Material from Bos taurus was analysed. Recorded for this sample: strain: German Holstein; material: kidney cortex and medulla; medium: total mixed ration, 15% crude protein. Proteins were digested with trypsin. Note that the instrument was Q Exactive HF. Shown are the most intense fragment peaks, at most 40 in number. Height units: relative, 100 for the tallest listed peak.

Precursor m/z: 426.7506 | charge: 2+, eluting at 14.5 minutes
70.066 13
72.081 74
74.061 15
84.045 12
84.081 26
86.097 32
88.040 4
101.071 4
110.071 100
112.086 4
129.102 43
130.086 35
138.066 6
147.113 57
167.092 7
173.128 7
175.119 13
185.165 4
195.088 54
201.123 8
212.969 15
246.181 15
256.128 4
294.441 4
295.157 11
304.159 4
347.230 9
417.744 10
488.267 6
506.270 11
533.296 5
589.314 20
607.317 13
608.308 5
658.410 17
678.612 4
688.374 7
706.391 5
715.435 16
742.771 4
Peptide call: HGPTITVK
Match confidence: very strong
Modified residues: none
Formula: C38H65N11O11
Calculated monoisotopic mass: 851.4865 Da
Precursor error: +0.2 ppm
Explained intensity: 88%
Bond coverage: 5 of 7
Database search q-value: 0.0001
Peak assignments:
y1: 147.113
y2: 246.181
y3: 347.230
y6: 658.410
y7: 715.435
b2: 195.088
b5: 506.270
b6: 607.317
b6^2: 304.159
b7: 706.391
y1-H2O: 129.102
y1-NH3: 130.086
b5-H2O: 488.267
b6-H2O: 589.314
b6-H2O^2: 295.157
b7-H2O: 688.374
a2: 167.092
precursor-H2O^2: 417.744
int TV-CO: 173.128
int TV: 201.123
int GPT: 256.128
immonium P: 70.066
immonium V: 72.081
immonium T: 74.061
immonium K-NH3: 84.081
immonium L/I: 86.097
immonium H: 110.071